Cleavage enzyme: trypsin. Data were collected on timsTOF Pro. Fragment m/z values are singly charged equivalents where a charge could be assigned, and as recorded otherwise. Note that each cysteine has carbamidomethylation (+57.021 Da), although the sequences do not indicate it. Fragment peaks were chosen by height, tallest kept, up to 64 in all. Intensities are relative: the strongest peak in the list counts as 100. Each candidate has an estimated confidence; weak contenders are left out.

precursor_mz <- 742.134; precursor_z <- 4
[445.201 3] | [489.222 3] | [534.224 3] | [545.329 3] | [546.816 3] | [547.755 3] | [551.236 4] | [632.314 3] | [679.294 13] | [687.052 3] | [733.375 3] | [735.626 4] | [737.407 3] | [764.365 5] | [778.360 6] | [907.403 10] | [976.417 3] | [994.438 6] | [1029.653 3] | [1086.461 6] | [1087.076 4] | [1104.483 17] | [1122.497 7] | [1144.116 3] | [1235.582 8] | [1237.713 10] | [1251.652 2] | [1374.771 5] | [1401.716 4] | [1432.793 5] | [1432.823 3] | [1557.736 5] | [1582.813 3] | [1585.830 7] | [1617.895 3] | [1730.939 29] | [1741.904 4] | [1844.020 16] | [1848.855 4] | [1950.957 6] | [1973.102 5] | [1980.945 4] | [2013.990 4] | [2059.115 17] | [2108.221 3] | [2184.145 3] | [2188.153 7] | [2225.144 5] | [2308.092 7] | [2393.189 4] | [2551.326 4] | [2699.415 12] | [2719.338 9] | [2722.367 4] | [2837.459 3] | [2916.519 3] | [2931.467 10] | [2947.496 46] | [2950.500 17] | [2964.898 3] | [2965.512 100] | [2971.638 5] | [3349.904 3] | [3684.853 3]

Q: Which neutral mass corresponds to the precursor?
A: Applying (m/z − 1.00728) × 4 yields 2964.507 Da.

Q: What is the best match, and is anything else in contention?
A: EHFHQVESQLNELHHLLTDILADVK - 0.98

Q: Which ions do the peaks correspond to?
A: 545.329: y5 | 1237.713: y11 | 1374.771: y12 | 1730.939: y15 | 1844.020: y16 | 2059.115: y18 | 2188.153: y19 | 1144.116: y20 2+ | 2699.415: y23 | 551.236: b4 | 679.294: b5 | 778.360: b6 | 907.403: b7 | 994.438: b8 | 1122.497: b9 | 1235.582: b10 | 2308.092: b19 | 445.201: b7-H2O 2+ | 976.417: b8-H2O | 1104.483: b9-H2O | 1848.855: b15-NH3 | 2965.512: parent

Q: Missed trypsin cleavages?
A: None.

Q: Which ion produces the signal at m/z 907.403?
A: m/z 907.403 is assigned as b7, that is, the first 7 residues (EHFHQVE), charge 1+.